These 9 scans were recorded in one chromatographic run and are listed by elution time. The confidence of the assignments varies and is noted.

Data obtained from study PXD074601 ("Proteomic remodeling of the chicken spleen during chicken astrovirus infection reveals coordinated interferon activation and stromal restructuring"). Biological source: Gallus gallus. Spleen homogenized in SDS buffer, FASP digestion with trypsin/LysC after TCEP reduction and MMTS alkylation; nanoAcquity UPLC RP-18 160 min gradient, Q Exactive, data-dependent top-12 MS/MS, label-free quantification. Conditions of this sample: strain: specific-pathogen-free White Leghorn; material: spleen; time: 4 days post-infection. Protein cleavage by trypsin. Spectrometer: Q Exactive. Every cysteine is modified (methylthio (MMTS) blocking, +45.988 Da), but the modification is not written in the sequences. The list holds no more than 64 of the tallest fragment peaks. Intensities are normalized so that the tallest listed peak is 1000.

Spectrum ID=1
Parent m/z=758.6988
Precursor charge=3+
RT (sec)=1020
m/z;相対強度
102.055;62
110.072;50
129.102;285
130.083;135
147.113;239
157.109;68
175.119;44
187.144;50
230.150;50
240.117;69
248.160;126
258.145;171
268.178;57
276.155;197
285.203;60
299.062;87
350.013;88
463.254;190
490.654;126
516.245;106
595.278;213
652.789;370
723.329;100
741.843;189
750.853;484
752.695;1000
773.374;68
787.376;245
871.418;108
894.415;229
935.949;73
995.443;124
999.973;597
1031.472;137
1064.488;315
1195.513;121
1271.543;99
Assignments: 147.113: y1 +K, 276.155: y2 +E, 1195.513: y12, 995.443: y20++, 285.203: b2 +RK, 787.376: b15++, 871.418: b17++ +PA, 999.973: b20++ +AGE, 1064.488: b21++ +E, 129.102: y1-H2O, 258.145: y2-H2O, 268.178: b2-NH3, 752.695: precursor-H2O+++, 102.055: Imm-E
Putative IDs:
1. RKPAQGGQQQGASQEPAAGEEK plus a sodium ion in place of a proton (+21.982 Da), site not determined 40%

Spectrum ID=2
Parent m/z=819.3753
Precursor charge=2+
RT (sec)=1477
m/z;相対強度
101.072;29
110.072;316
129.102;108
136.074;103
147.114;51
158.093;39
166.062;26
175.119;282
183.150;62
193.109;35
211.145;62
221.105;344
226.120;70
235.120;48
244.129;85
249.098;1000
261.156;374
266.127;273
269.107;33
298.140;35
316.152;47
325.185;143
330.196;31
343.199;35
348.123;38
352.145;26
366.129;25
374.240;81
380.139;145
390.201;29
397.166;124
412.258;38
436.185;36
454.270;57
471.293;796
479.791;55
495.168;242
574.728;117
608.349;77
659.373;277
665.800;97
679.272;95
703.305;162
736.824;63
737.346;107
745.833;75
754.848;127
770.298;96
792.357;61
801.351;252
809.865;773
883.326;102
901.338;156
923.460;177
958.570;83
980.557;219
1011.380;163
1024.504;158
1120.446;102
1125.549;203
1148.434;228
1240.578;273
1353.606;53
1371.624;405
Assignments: 147.114: y1 +K, 261.156: y2 +N, 374.240: y3 +L, 471.293: y4 +P, 608.349: y5 +H, 923.460: y8 +GEE, 1024.504: y9 +T, 1125.549: y10 +T, 1240.578: y11 +D, 1371.624: y12 +M, 754.848: y13++ +H, 266.127: b2 +QH, 397.166: b3 +M, 745.833: b13++, 129.102: y1-H2O, 244.129: y2-NH3, 454.270: y4-NH3, 1353.606: y12-H2O, 249.098: b2-NH3, 380.139: b3-NH3, 495.168: b4-NH3, 883.326: b8-NH3, 1011.380: b9-H2O, 1148.434: b10-H2O, 574.728: b10-H2O++, 736.824: b13-H2O++, 101.072: a1, 809.865: precursor-H2O++, 183.150: int PL-CO, 211.145: int PL, 235.120: int HP, 269.107: int HM, 325.185: int PLN, 348.123: int MDT, 110.072: Imm-H
Putative IDs:
1. QHMDTTGEEHPLNK at M+1 99%
PTMs: none | Calculated mass: 1635.7311 Da | Cleavages seen: 11 of 13 | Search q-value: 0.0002 | Order not fixed by the main ion series: G7-E9

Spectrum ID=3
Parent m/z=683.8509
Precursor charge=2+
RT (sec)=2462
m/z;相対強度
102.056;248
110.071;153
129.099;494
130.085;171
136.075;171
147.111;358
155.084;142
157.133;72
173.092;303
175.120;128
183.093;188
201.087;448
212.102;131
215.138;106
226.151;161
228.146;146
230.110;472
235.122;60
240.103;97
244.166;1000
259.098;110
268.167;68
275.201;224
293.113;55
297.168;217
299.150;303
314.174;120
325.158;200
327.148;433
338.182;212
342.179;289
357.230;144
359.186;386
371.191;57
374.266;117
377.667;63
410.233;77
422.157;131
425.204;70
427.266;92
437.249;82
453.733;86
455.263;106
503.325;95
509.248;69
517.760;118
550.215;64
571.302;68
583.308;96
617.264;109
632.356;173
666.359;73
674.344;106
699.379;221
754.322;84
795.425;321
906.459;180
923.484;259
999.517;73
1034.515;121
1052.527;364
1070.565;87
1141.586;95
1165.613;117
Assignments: 147.111: y1 +K, 503.325: y4 +EVK, 632.356: y5 +E, 795.425: y6 +Y, 923.484: y7 +Q, 1052.527: y8 +E, 1165.613: y9 +L, 583.308: y9++, 201.087: b2 +EA, 314.174: b3 +L, 130.085: y1-NH3, 906.459: y7-NH3, 453.733: y7-NH3++, 1034.515: y8-H2O, 517.760: y8-H2O++, 425.204: b4-H2O, 102.056: a1, 173.092: a2, 674.344: precursor-H2O++, 371.191: int LEQ, 422.157: int YEE, 550.215: int EQYE, 136.075: Imm-Y
Putative IDs:
1. EALEQYEEVKK at M+1 99%
PTMs: none | Calculated mass: 1364.6824 Da | Cleavages seen: 7 of 10 | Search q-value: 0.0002 | Order not fixed by the main ion series: E1-A2, E8-K10

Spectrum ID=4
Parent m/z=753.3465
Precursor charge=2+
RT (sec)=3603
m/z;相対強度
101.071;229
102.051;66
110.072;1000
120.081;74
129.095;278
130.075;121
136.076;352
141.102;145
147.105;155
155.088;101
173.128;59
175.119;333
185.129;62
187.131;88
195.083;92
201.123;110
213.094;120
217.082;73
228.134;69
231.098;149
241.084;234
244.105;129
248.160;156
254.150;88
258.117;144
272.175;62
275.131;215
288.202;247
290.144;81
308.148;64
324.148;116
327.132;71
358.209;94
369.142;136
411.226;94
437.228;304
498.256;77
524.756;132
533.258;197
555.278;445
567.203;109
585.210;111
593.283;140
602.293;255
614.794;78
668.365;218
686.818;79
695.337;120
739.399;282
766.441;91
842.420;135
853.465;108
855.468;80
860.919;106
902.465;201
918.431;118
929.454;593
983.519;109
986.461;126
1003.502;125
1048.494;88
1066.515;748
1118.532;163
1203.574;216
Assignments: 248.160: y2 +TK, 411.226: y3 +Y, 498.256: y4 +S, 555.278: y5 +G, 668.365: y6 +I, 739.399: y7 +A, 902.465: y8 +Y, 1003.502: y9 +T, 1118.532: y10 +D, 614.794: y11-H2O++, 241.084: b2-H2O, 369.142: b3-H2O, 585.210: b5-H2O, 231.098: a2, 101.071: Imm-Q, 136.076: Imm-Y
Putative IDs:
1. EEQDTYAIGSYTK at M+1 99%
PTMs: none | Calculated mass: 1503.6729 Da | Cleavages seen: 9 of 12 | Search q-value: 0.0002 | Order not fixed by the main ion series: E1-Q3, T12-K13

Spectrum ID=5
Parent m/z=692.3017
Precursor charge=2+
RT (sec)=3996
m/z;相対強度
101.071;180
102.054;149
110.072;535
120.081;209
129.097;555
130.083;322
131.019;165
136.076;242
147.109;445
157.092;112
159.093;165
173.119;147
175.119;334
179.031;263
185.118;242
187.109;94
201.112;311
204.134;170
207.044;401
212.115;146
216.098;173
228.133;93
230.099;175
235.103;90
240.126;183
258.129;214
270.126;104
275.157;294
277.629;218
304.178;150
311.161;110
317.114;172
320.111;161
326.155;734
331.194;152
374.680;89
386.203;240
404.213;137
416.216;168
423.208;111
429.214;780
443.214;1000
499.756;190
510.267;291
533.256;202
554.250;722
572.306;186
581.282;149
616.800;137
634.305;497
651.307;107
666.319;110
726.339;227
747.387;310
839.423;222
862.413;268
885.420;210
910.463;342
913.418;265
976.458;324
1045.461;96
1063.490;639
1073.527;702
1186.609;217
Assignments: 404.213: y3 +EQK, 533.256: y4 +E, 634.305: y5 +T, 747.387: y6 +L, 862.413: y7 +D, 976.458: y8 +N, 1063.490: y9 +S, 320.111: b3 +GCL, 386.203: y3-H2O, 179.031: a2, 101.071: Imm-Q, 102.054: Imm-E
Putative IDs:
1. GCLSNDLTEEQK at M+1 99%
PTMs: only the fixed ones | Calculated mass: 1381.5854 Da | Cleavages seen: 7 of 11 | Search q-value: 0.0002 | Order not fixed by the main ion series: G1-L3, E10-K12

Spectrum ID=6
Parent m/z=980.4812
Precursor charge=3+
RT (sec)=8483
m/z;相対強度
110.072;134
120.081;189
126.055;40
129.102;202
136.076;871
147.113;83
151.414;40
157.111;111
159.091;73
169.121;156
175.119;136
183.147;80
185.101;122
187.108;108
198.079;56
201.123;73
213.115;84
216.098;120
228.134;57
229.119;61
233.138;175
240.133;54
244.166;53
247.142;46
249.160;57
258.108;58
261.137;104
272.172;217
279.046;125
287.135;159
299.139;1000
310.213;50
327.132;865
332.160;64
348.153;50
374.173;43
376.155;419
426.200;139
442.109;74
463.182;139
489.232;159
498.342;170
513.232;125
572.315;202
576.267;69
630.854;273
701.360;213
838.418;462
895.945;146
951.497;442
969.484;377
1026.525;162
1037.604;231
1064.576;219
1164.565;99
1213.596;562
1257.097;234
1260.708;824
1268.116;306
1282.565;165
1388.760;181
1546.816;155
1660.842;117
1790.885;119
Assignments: 175.119: y1 +R, 272.172: y2 +P, 572.315: y5 +SNV, 701.360: y6 +E, 838.418: y7 +H, 951.497: y8 +L, 1064.576: y9 +I, 1260.708: y11 +PV, 630.854: y11++, 1388.760: y13 +GA, 1546.816: y15 +GT, 1790.885: y17 +ED, 895.945: y17++, 969.484: y18++ +F, 1213.596: y22++, 1257.097: y23++ +S, 327.132: b2 +YY, 426.200: b3 +V, 513.232: b4 +S, 299.139: a2, 187.108: int VS, 201.123: int DL-CO, 216.098: int GTG, 229.119: int DL, 287.135: int GTGA, 310.213: int PVI, 348.153: int SPY, 463.182: int SPYD, 489.232: int PYDL, 110.072: Imm-H, 120.081: Imm-F, 136.076: Imm-Y
Putative IDs:
1. YYVSPYDLFEDGTGAPVILHESNVPR at M+1 99%
PTMs: none | Calculated mass: 2937.4185 Da | Cleavages seen: 15 of 25 | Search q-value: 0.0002 | Order not fixed by the main ion series: P5-L8, E10-D11, G12-T13, G14-A15, P16-V17, S22-V24

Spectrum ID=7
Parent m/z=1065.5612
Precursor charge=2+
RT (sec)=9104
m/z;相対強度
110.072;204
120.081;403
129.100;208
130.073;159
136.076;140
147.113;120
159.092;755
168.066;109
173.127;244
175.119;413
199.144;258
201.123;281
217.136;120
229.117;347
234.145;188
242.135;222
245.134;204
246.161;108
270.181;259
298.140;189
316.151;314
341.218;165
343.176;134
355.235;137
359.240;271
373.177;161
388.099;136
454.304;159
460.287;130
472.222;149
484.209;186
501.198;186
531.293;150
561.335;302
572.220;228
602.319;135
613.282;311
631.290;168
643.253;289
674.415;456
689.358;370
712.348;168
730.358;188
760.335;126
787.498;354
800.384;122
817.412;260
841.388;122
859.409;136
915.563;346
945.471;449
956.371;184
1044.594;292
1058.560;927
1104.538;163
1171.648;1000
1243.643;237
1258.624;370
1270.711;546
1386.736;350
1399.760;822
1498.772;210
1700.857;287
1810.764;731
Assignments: 175.119: y1 +R, 359.240: y3 +IA, 531.293: y5 +GD, 602.319: y6 +A, 689.358: y7 +S, 817.412: y8 +Q, 945.471: y9 +Q, 1058.560: y10 +L, 1171.648: y11 +I, 1270.711: y12 +V, 1399.760: y13 +E, 1700.857: y16 +SDV, 229.117: b2 +VE, 316.151: b3 +S, 631.290: b6 +LSD, 730.358: b7 +V, 859.409: b8 +E, 800.384: y8-NH3, 298.140: b3-H2O, 613.282: b6-H2O, 712.348: b7-H2O, 841.388: b8-H2O, 201.123: a2, 355.235: int ILQ, 454.304: int VILQ
Putative IDs:
1. VESLSDVEVILQQSAGDIAR at M+1 99%
PTMs: none | Calculated mass: 2128.1012 Da | Cleavages seen: 15 of 19 | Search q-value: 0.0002 | Order not fixed by the main ion series: V1-E2, S5-D6, G16-D17, I18-A19

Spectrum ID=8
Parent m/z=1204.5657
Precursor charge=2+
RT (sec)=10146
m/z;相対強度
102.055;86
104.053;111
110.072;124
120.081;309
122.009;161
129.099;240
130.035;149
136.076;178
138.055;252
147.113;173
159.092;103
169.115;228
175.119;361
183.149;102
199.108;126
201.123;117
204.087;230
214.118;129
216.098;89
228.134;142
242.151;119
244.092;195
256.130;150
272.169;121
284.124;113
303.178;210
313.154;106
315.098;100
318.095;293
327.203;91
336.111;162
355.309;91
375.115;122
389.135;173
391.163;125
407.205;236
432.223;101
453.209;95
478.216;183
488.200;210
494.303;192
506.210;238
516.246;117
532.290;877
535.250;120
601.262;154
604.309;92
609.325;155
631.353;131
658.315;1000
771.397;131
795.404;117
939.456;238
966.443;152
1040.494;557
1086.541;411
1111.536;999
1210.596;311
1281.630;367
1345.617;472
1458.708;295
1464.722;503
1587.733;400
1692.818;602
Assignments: 175.119: y1 +R, 303.178: y2 +Q, 432.223: y3 +E, 658.315: y5 +PE, 771.397: y6 +L, 1086.541: y9 +SDL, 1345.617: y11 +MQ, 1458.708: y12 +I, 216.098: b3 +AGS, 516.246: int SLWE, 102.055: Imm-E, 104.053: Imm-M, 159.092: Imm-W
Putative IDs:
1. AGSSMSLWEIMQSDLLPEEQR at M+1 75%

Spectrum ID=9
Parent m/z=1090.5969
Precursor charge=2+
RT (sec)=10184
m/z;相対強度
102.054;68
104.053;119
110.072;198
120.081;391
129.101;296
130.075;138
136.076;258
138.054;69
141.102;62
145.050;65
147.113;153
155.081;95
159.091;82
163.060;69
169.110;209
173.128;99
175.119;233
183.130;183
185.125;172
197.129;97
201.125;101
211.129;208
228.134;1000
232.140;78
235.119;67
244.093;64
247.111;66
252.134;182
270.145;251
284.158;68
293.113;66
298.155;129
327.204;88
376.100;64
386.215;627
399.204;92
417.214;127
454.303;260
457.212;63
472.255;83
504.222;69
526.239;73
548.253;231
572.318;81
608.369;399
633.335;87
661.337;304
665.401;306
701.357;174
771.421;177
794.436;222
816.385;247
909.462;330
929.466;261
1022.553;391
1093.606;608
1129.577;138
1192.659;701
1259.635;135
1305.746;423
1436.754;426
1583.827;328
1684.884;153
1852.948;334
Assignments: 147.113: y1 +K, 454.303: y4 +PPI, 608.369: y6 +PG, 665.401: y7 +G, 794.436: y8 +E, 909.462: y9 +D, 1022.553: y10 +L, 1093.606: y11 +A, 1192.659: y12 +V, 1305.746: y13 +L, 1436.754: y14 +M, 1583.827: y15 +F, 1684.884: y16 +T, 228.134: b2 +LN, 327.204: b3 +V, 129.101: y1-H2O, 155.081: int GP, 197.129: int VP, 252.134: int PGP, 270.145: int PAT, 417.214: int PATF, 548.253: int PATFM, 661.337: int PATFML, 102.054: Imm-E, 104.053: Imm-M, 120.081: Imm-F
Putative IDs:
1. LNVPATFMLVALDEGPGPPIK at M+1 99%
PTMs: none | Calculated mass: 2178.1759 Da | Cleavages seen: 15 of 20 | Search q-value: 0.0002 | Order not fixed by the main ion series: L1-N2, P4-A5, P16-G17, P18-I20